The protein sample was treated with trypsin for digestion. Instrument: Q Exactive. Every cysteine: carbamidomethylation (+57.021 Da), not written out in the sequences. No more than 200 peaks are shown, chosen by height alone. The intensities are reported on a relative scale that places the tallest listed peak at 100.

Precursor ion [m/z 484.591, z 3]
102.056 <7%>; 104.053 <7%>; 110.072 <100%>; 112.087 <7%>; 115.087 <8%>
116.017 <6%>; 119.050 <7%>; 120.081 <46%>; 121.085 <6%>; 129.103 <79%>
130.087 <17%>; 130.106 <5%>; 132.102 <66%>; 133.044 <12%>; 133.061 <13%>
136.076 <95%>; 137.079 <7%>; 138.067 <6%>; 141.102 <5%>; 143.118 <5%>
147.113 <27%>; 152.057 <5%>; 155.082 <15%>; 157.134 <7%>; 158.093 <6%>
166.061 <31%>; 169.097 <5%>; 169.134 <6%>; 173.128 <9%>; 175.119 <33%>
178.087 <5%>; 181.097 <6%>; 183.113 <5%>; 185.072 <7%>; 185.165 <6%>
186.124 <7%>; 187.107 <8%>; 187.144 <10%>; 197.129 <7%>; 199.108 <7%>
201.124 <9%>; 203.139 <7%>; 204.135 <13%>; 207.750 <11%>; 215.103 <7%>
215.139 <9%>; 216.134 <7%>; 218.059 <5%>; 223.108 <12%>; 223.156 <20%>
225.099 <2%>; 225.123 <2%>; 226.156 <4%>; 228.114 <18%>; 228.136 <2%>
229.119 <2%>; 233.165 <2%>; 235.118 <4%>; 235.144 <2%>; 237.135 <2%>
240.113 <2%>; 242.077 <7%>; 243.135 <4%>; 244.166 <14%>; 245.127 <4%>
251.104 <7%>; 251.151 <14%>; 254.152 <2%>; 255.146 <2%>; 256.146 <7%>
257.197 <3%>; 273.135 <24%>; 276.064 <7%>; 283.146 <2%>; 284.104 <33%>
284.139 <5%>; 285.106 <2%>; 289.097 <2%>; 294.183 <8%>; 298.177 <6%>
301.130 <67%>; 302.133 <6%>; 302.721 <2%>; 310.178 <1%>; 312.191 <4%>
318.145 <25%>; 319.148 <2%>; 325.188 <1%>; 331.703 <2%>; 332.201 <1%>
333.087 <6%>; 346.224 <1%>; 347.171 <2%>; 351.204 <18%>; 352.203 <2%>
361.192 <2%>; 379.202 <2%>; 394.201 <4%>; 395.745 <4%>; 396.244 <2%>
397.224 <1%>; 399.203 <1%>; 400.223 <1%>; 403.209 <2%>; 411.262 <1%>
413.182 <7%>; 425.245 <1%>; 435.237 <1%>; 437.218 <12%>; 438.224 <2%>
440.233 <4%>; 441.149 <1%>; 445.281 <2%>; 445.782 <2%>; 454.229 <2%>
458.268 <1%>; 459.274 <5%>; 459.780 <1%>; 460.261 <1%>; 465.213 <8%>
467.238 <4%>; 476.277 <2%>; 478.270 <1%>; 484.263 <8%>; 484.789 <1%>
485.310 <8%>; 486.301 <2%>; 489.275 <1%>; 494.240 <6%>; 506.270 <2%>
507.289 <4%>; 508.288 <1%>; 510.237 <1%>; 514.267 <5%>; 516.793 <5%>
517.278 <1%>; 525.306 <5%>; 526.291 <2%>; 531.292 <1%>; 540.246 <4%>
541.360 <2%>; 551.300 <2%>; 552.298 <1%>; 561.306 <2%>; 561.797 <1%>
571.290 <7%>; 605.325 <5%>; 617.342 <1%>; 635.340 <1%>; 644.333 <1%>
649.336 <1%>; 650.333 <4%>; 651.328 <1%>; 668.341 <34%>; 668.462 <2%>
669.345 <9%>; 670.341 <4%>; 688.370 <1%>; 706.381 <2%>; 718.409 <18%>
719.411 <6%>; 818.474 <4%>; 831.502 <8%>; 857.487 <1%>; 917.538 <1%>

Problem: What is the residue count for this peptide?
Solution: Residues: 13.

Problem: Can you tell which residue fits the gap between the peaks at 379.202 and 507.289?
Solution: For a gap of 128.087, the match is lysine (K), with residue mass 128.095.

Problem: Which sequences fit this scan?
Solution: {"YSKKPTIVDCGAL": "very strong"}

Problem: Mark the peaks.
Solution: 136.076 (Imm-Y); 132.102 (y1); 351.204 (a3); 223.108 (a2); 133.044 (Imm-C(cam)); 203.139 (y2); 137.079 (Imm-Y 13C); 251.104 (b2); 181.097 (b3-H2O++); 516.793 (b9++); 459.274 (b8++); 507.289 (b4); 818.474 (b7); 254.152 (b4++); 361.192 (b3-H2O); 379.202 (b3); 688.370 (b6-NH3); 459.780 (b8++ 13C); 508.288 (b4 13C); 917.538 (b8); 489.275 (b4-H2O)

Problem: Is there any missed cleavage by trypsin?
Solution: The count is 1, after K3.